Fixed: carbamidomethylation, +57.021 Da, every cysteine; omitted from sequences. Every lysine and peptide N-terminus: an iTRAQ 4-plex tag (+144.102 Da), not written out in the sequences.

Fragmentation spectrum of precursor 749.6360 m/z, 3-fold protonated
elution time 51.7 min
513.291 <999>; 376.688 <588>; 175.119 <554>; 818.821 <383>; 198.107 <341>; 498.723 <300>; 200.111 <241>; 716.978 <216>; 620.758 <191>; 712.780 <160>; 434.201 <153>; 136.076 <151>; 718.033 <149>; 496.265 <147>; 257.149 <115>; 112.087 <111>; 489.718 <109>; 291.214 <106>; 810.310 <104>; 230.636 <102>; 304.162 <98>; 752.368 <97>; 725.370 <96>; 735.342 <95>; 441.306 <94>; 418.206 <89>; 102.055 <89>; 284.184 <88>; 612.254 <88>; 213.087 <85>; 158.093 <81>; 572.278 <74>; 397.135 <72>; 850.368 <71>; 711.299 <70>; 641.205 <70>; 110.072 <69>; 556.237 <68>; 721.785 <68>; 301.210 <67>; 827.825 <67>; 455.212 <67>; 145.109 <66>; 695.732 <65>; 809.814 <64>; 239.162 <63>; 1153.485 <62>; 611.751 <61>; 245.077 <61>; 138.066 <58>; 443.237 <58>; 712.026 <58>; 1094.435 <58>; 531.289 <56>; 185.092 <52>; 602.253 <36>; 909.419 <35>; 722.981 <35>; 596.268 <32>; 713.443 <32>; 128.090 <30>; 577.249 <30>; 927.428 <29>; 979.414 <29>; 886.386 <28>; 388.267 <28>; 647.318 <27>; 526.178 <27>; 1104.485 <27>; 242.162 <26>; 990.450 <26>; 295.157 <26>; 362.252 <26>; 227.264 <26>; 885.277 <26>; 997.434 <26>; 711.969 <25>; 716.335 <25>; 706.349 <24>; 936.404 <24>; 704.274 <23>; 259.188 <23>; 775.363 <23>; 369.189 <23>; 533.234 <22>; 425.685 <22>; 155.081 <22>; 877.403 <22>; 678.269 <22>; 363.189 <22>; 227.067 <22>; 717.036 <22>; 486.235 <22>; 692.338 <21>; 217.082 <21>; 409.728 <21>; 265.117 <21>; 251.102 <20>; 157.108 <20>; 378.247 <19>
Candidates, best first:
- RPDPDS(+79.97)DEDEDYERER, 0.99
PTMs: phosphorylation on S6; Elemental formula: C84[13C]3H132N26[15N]O41P; Precursor error: -0.9 ppm; Share of listed intensity explained: 68%; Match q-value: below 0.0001; Protein: Splicing factor 45 (Rbm17, Q8JZX4); Neutral mass: 2245.886 Da
Interpreted peaks: y1 = 175.119 | y2 = 304.162 | y3^2+ = 230.636 | y4^2+ = 295.157 | y5 = 752.368 | y5^2+ = 376.688 | y6^2+ = 434.201 | y7^2+ = 498.723 | y8^2+ = 556.237 | y9^2+ = 620.758 | y10^2+ = 678.269 | b1 = 301.210 | b3 = 513.291 | b3^2+ = 257.149 | b5 = 725.370 | b5^2+ = 363.189 | y1-H2O = 157.108 | y1-NH3 = 158.093 | y3-NH3 = 443.237 | y4-NH3 = 572.278 | y5-NH3 = 735.342 | y6-NH3 = 850.368 | y6-NH3^2+ = 425.685 | y7-NH3 = 979.414 | y7-H2O^2+ = 489.718 | y8-NH3 = 1094.435 | y9-H2O^2+ = 611.751 | y11-H3PO4^2+ = 712.780 | y13-H3PO4^2+ = 818.821 | b3-NH3 = 496.265 | b7-H3PO4 = 909.419 | b7-H3PO4^2+ = 455.212 | b9-H3PO4 = 1153.485 | b9-H3PO4^2+ = 577.249 | parent-H3PO4^3+ = 716.978 | int. PD-CO = 185.092 | int. PD = 213.087 | int. DE-CO = 217.082 | int. DE-H2O = 227.067 | int. DE = 245.077 | immonium E = 102.055 | immonium R-NH3 = 112.087 | immonium Y = 136.076 | whole tag = 145.109 | y9-H2O^2+ isotope = 612.254

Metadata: Taxonomy: Mus musculus. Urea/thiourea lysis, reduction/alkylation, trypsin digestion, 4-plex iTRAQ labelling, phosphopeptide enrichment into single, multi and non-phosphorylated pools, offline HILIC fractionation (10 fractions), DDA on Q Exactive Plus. The sample: material: primary astrocytes; extract: singly phosphorylated peptides; fraction: 2. The proteins had been digested by trypsin.